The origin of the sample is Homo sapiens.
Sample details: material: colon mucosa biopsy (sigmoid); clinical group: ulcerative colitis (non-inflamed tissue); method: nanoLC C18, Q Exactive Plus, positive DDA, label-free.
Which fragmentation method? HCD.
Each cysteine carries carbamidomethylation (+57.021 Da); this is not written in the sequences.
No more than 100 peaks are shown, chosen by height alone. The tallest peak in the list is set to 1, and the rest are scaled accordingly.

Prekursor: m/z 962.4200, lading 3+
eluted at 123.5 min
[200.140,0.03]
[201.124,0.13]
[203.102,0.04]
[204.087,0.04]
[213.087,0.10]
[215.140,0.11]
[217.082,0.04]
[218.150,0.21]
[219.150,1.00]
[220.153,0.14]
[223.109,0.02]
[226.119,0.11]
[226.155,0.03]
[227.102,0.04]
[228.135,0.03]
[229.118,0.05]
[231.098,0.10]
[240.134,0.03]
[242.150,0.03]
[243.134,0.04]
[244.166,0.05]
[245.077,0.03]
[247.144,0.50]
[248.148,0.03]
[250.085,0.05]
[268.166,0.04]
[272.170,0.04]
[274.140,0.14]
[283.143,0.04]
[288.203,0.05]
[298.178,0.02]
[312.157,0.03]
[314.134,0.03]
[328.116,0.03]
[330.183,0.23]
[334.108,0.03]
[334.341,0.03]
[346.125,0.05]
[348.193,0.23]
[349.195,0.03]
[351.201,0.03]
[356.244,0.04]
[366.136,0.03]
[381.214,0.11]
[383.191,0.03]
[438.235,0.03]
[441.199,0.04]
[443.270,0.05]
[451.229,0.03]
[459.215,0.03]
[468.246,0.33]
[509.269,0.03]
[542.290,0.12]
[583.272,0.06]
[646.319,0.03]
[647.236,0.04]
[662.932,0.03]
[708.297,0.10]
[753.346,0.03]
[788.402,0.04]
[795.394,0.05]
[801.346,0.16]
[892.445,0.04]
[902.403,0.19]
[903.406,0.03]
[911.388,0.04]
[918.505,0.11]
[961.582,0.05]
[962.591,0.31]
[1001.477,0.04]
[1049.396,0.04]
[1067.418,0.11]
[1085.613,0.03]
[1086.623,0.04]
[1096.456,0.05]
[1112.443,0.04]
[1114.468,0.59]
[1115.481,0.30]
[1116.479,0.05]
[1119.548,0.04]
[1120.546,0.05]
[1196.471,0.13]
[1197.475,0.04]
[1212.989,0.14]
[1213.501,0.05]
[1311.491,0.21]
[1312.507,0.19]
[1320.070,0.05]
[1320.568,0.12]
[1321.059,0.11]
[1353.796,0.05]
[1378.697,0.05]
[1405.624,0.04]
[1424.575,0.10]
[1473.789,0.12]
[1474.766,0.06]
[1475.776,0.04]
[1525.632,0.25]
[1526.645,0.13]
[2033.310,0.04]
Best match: FVTLDETEEGYRSEDPDTSMDSYAK
Match probability: 0.90
Mods: none
Calculated monoisotopic mass: 2884.2233 Da
Explained intensity: 58%
Backbone bonds with an ion: 11 of 24
Protein: Carnitine O-palmitoyltransferase 1, liver isoform (CPT1A, P50416)
Location: 417-441
Organism: Homo sapiens
Measured neutral mass: 2884.238 Da
Order taken from the database: F1-V2, D5-E9, G10-D15, P16-D17, S19-M20, A24-K25
Annotation: y2-H2O (200.140); y2-NH3 (201.124); int. ET-CO (203.102); int. DP (213.087); int. TL (215.140); int. SE (217.082); y2 (218.150); a2 (219.150); a2+i (220.153); int. LD (229.118); int. ET (231.098); int. DE (245.077); b2 (247.144); b2+i (248.148); int. PDT (314.134); int. DPD (328.116); b3-H2O (330.183); int. SMD (334.108); int. DET (346.125); b3 (348.193); b3+i (349.195); y3 (381.214); b4-H2O (443.270); y4 (468.246); y5 (583.272); int. PDTSMD (647.236); y7 (801.346); y8 (902.403); y8+i (903.406); y16²⁺ (911.388); y10-H2O (1096.456); y10 (1114.468); y10+i (1115.481); y10+2i (1116.479); y21²⁺ (1212.989); y23²⁺ (1320.070); y23²⁺+i (1320.568); y23²⁺+2i (1321.059)